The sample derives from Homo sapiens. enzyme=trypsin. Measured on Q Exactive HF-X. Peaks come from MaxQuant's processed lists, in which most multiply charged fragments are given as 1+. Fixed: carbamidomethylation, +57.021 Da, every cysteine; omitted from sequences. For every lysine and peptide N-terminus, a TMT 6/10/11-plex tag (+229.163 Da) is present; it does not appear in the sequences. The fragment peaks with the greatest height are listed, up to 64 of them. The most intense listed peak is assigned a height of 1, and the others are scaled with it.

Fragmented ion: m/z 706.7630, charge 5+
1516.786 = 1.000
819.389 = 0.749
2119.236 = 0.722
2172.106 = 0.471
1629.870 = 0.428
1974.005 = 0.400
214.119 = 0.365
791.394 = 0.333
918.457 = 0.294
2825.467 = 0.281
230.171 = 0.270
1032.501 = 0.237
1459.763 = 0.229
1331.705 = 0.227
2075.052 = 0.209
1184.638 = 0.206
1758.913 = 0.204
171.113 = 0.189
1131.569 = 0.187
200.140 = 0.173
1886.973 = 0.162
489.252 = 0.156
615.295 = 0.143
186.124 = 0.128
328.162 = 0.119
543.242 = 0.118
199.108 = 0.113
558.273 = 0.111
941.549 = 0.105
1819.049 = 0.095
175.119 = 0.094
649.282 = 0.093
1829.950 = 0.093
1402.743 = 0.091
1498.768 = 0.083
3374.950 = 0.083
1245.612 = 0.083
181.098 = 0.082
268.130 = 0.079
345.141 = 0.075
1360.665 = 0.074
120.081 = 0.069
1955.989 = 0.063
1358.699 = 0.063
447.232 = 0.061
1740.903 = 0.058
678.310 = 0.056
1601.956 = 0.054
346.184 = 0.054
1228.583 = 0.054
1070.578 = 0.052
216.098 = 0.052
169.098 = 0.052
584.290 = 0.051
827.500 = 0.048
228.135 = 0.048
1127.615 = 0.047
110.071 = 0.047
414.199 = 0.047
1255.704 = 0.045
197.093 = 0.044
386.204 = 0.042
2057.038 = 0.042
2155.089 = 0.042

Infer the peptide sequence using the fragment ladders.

The neutral mass of the precursor (m/z 706.7630, 5+) is 3528.779 Da.

Reading from the C-terminal end, the y series starts at water plus a proton (19.018):
y1 175.119: +156.101 = R
y 346.184: +171.065 = possibly G + N (order not shown)
y 447.232: +101.048 = T
y 584.290: +137.058 = H
y 941.549: +357.259 = K(+229.16)
y 1127.615: +186.066 = possibly W, or A + D, or E + G (order not shown)
y 1184.638: +57.023 = G
y 1331.705: +147.067 = F
y 1402.743: +71.038 = A
y 1459.763: +57.020 = G
y 1516.786: +57.023 = G
y 1629.870: +113.084 = L/I
y 1758.913: +129.043 = E
y 1829.950: +71.037 = A
y 1886.973: +57.023 = G
y 1974.005: +87.032 = S
y 2075.052: +101.047 = T
y 2172.106: +97.054 = P
Remainder from the last y ion to MH+: 1357.68 = residues left unassigned

With a proton (1.007) as the starting point, the b ladder from the N-terminus reads:
b 489.252: +488.245 = possibly C(+57.02) + V, or M + Q, after taking off the terminal +229.16 (order not shown)
b 649.282: +160.030 = C(+57.02)
b 819.389: +170.107 = possibly A + V, or G + L/I (order not shown)
b 918.457: +99.068 = V
b 1032.501: +114.044 = N
b 1131.569: +99.068 = V
b 1245.612: +114.043 = N
b 1358.699: +113.087 = L/I

Sequence with mass gaps: {488.245}C{170.107}VNVNLPTSGAELGGAFG{186.066}KHT{171.065}R. L is written for L/I.

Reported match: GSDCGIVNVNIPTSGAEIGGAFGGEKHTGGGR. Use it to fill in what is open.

488.245: [TMT6plex]-GSD, 488.243 by calculation
170.107: GI, 170.106 by calculation
186.066: GE, 186.064 by calculation
171.065: GGG, 171.064 by calculation
Its calculated mass is 3528.779 Da, and the precursor gives 3528.779.

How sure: 0.99
Explained peaks: imm(H) at 110.071, imm(F) at 120.081, int. GI at 171.113, y1 at 175.119, int. PT-H2O at 181.098, int. VN-CO at 186.124, int. PT at 199.108, int. NI-CO at 200.140, int. VN at 214.119, int. SGA at 216.098, int. NI at 228.135, intact tag at 230.171, int. NVN at 328.162, int. SGAE at 345.141, y4 at 346.184, int. PTSGA at 414.199, y5 at 447.232, b3 at 489.252, int. PTSGAE at 543.242, y6 at 584.290, b4 at 649.282, a6 at 791.394, b6 at 819.389, b7 at 918.457, y7 at 941.549, b8 at 1032.501, y9 at 1127.615, b9 at 1131.569, y10 at 1184.638, b10-NH3 at 1228.583, b10 at 1245.612, y11 at 1331.705, b11 at 1358.699, y12 at 1402.743, y13 at 1459.763, y14-H2O at 1498.768, y14 at 1516.786, y15 at 1629.870, y16-H2O at 1740.903, y16 at 1758.913, y17 at 1829.950, y18 at 1886.973, y19-H2O at 1955.989, y19 at 1974.005, y20-H2O at 2057.038, y20 at 2075.052, y21-NH3 at 2155.089, y21 at 2172.106